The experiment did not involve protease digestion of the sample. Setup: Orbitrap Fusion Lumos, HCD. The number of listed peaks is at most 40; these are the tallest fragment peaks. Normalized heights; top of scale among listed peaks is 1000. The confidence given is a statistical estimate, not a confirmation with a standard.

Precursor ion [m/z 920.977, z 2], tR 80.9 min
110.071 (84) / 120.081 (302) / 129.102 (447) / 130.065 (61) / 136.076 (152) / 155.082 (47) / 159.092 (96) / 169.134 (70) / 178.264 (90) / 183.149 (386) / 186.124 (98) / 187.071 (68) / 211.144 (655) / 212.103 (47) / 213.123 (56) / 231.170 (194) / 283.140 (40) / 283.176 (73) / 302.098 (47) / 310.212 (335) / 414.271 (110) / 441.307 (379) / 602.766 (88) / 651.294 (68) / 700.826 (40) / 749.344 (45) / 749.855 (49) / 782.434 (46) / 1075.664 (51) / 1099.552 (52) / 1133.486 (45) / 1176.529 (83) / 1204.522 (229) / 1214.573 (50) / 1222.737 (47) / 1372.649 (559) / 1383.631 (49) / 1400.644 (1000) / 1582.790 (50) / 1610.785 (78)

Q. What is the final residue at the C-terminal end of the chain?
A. L/I (leucine or isoleucine).

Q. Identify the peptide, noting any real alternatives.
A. DADSTEFRPNAPVPLVI
Estimated probability: 99%

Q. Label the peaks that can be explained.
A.
1400.644 → b_13
211.144 → internal-PL
1372.649 → a_13
183.149 → internal-PL-CO
441.307 → y_4
310.212 → internal-VPL
120.081 → imm(F)
1204.522 → b_11
231.170 → y_2
602.766 → b_11++
1176.529 → a_11
1610.785 → b_15
651.294 → b_12++
187.071 → b_2
1075.664 → y_10
1582.790 → a_15
1222.737 → y_11
302.098 → b_3
212.103 → internal-PN
1133.486 → b_10
283.140 → internal-PNA
700.826 → b_13++